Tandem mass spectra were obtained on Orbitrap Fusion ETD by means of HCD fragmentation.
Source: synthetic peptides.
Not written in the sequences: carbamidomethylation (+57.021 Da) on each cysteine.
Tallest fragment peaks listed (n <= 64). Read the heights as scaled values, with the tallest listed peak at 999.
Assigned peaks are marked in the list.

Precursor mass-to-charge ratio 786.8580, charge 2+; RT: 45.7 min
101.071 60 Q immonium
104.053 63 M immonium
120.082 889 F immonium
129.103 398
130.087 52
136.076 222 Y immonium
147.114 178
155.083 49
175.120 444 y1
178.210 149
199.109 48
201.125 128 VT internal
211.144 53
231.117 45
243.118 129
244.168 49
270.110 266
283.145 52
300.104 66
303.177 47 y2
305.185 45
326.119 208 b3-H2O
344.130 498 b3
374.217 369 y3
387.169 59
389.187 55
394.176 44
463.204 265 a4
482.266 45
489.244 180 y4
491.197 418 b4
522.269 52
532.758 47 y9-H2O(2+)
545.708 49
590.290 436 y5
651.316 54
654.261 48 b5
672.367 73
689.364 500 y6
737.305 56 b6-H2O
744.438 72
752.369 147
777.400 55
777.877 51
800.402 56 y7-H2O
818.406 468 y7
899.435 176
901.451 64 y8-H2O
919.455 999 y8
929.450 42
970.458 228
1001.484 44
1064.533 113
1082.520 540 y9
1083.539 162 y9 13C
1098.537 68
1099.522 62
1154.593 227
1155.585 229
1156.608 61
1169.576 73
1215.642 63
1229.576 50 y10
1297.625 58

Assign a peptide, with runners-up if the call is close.
* (-17.03)-QTMFYTEVTDAQR (0.99)